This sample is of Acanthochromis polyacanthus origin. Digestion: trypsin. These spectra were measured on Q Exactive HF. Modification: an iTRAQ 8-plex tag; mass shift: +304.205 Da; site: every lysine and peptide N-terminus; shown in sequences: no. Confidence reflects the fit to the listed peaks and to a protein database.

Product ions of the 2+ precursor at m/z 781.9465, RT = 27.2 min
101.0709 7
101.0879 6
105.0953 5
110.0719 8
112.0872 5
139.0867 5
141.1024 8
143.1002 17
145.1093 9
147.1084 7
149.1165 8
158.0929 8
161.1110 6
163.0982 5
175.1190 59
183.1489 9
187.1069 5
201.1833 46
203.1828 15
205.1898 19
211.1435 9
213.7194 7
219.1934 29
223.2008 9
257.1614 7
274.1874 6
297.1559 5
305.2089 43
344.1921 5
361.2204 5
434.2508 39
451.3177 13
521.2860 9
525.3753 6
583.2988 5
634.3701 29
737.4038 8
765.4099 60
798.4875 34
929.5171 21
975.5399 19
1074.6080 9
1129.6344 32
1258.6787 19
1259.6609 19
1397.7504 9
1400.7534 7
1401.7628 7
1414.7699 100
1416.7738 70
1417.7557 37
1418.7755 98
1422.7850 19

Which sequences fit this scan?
{"ESLMPIVQSVR": "99%"}

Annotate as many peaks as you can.
immonium Q 101.0709 | immonium R-NH3 112.0872 | y(1)-NH3 158.0929 | y(1) 175.1190 | y(2)-NH3 257.1614 | y(2) 274.1874 | y(3)-NH3 344.1921 | y(3) 361.2204 | b(1) 434.2508 | b(2) 521.2860 | b(3) 634.3701 | b(4) 765.4099 | y(7) 798.4875 | y(8) 929.5171 | b(6) 975.5399 | b(7) 1074.6080 | y(10) 1129.6344

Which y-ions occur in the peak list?
y1, y2, y3, y7, y8 and y10.

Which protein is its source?
Apolipoprotein A-I-1-like (A0A3Q1F658), residues 164 to 174.